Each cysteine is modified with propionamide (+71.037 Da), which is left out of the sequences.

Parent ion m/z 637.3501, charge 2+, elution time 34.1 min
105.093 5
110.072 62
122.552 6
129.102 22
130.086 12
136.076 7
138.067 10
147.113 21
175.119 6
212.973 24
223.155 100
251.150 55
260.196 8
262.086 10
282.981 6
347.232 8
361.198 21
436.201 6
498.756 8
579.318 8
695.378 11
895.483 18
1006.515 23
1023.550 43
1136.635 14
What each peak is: 147.113: y1 +K, 260.196: y2 +L, 347.232: y3 +S, 695.378: y6 +YNA, 895.483: y8 +SI, 1023.550: y9 +Q, 1136.635: y10 +I, 251.150: b2 +HI, 579.318: b5 +QSI, 129.102: y1-H2O, 130.086: y1-NH3, 1006.515: y9-NH3, 361.198: b3-H2O, 498.756: b9-H2O++, 223.155: a2, 110.072: Imm-H, 136.076: Imm-Y
Proposed sequence: HIQSIYNASLK (confidence 0.99)
Chemical formula: C57H92N16O17 | Calculated monoisotopic mass: 1272.6826 Da | Mass error: +2.4 ppm | Bond coverage: 7 of 10 | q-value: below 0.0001 | Protein: Glucose-6-phosphatase catalytic subunit 1 (G6PC1, Q29RU6) | Stretches of unproven order: S4-I5, Y6-A8

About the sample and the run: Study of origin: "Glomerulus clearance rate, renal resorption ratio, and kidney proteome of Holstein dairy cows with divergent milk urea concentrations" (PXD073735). The sample was taken from Bos taurus. Experimental condition: strain: German Holstein; material: kidney cortex and medulla; medium: total mixed ration, 15% crude protein. The protease here was trypsin. Spectra from Q Exactive HF.